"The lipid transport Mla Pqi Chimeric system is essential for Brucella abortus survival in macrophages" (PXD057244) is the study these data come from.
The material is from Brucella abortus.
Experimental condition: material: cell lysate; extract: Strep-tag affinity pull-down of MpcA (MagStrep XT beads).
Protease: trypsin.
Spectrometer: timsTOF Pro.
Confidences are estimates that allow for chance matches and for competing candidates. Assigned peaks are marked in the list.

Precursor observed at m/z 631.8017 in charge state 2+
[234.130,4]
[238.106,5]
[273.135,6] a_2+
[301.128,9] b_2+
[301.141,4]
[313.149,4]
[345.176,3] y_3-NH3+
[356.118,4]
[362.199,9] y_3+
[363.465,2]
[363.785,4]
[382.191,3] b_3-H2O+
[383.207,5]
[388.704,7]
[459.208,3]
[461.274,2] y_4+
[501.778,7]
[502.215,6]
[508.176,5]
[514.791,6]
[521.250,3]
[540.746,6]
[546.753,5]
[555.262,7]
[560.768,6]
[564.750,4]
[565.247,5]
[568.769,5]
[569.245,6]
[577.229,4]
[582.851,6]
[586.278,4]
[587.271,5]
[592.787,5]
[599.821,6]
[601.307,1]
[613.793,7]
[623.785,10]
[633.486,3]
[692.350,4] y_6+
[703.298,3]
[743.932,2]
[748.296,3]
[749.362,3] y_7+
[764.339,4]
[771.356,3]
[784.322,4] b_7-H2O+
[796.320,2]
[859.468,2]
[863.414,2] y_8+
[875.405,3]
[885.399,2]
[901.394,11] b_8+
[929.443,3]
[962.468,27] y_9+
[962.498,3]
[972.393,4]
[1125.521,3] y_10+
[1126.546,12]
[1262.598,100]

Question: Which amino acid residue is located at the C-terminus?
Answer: Lysine [K].

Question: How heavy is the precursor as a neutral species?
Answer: M = (m/z − 1.00728) × 2 = 1261.589 Da.

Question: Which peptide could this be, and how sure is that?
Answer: HYVNGC[+57.0215]AVQSK - confident, 99%

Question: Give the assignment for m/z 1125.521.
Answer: Peak at m/z 1125.521, assigned y_10+: the last 10 residues (YVNGCAVQSK), charge 1+.